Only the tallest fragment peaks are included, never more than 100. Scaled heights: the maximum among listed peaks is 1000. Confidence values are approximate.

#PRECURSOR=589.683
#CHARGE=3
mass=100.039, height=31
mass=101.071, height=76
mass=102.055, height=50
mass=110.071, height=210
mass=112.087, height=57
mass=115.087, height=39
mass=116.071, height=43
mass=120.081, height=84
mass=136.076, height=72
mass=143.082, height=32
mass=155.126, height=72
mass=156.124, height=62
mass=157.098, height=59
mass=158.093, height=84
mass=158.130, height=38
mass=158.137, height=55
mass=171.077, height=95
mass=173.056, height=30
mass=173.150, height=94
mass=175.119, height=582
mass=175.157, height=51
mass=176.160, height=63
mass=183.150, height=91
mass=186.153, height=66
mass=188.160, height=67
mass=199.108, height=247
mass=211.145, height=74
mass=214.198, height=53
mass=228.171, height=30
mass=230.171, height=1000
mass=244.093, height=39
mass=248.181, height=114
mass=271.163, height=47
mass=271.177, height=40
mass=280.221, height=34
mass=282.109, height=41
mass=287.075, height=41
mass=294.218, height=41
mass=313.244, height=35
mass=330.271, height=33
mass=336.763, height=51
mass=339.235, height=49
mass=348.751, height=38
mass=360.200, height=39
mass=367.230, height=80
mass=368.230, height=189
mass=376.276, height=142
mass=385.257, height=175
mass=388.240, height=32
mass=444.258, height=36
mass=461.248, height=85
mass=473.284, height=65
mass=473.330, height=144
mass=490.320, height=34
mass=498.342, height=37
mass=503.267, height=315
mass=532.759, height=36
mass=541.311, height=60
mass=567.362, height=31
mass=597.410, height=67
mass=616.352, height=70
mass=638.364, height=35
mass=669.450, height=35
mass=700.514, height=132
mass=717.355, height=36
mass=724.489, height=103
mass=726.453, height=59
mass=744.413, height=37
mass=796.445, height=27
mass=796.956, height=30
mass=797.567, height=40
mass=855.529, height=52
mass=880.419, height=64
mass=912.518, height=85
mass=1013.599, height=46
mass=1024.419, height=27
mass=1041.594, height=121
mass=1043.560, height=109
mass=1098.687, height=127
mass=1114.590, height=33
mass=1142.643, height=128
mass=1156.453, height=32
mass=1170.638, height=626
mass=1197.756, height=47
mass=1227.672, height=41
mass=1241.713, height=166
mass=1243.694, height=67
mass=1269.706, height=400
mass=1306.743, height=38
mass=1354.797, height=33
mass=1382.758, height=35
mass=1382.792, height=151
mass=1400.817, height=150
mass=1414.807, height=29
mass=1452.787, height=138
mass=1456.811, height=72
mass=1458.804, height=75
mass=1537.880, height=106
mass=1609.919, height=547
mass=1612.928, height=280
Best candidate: (+229.16)-HK(+229.16)MGEEVIPLR (0.99)
Monoisotopic mass: 1766.0279 Da; Share of listed intensity explained: 48%; Bond coverage: 8 of 10; Species: Homo sapiens
Fragment assignments: 230.171 is cleaved tag, 1170.638 is b6, 175.119 is y1, 1269.706 is b7, 110.071 is imm(H), 368.230 is y3-17, 385.257 is y3, 1241.713 is a7, 1382.792 is b8, 1400.817 is y10, 1142.643 is a6, 1041.594 is b5, 1043.560 is y9, 724.489 is b2, 912.518 is y8, 158.093 is y1-17, 367.230 is b1, 597.410 is y5, 726.453 is y6, 112.087 is imm(R-17), 855.529 is b3, 102.055 is imm(E), 339.235 is a1, 1013.599 is a5, 271.177 is y2-17, 498.342 is y4, 1354.797 is a8

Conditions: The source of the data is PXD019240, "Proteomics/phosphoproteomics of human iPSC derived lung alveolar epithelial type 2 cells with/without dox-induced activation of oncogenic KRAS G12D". The sample was sourced from Homo sapiens. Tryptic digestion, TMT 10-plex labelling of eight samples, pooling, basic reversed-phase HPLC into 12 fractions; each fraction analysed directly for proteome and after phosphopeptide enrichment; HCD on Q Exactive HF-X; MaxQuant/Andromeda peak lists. The sample: strain: iPSC line with NKX2-1 GFP and SFTPC tdTomato reporters; material: iPSC-derived alveolar epithelial type 2 cells; genotype: doxycycline-inducible KRAS G12D in AAVS1; extract: whole proteome; tmt mix: doxycycline vs vehicle. Digestion enzyme: trypsin. Data acquired on Q Exactive HF-X. Fragment peaks have been charge-reduced to 1+ wherever their charge could be determined.